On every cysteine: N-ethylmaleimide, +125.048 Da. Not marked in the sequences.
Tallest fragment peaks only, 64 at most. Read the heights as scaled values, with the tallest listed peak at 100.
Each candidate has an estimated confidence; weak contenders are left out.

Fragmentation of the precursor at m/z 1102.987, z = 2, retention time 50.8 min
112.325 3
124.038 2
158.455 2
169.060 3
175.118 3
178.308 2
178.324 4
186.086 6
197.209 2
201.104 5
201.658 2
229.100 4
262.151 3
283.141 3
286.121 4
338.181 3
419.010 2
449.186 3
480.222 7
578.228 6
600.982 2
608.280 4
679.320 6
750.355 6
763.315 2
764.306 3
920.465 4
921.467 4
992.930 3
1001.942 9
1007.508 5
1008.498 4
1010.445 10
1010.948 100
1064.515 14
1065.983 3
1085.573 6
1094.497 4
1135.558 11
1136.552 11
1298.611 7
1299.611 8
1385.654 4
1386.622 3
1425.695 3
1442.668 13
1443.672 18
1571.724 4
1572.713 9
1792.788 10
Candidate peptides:
1) GQPMGYEGSYAGSGLAAQSMSR (0.99)
Elemental formula: C91H141N27O33S2
Bond coverage: 16 of 21
Interpreted peaks: y1 (175.118), y2 (262.151), y4 (480.222), y5 (608.280), y6 (679.320), y7 (750.355), y9 (920.465), y10 (1007.508), y11 (1064.515), y12 (1135.558), y13 (1298.611), y14 (1385.654), y15 (1442.668), y16 (1571.724), y20(2+) (1010.445), b2 (186.086), b3 (283.141), b7 (763.315), y20-17(2+) (1001.942), y21-17(2+) (1065.983), b2-17 (169.060), p-17(2+) (1094.497), internal PMG (286.121), internal PMGY (449.186), internal PMGYE (578.228), y9+i (921.467), y12+i (1136.552), y13+i (1299.611), y15+i (1443.672)

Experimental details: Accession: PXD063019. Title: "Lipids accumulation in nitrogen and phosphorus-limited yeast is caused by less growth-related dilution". The study covers Yarrowia lipolytica and Rhodotorula toruloides. Conditions of this sample: strain: IFO0880; material: cells; method: label-free data-dependent acquisition, Orbitrap Fusion Lumos. The enzyme used for digestion was trypsin. Tandem mass spectra were obtained by HCD.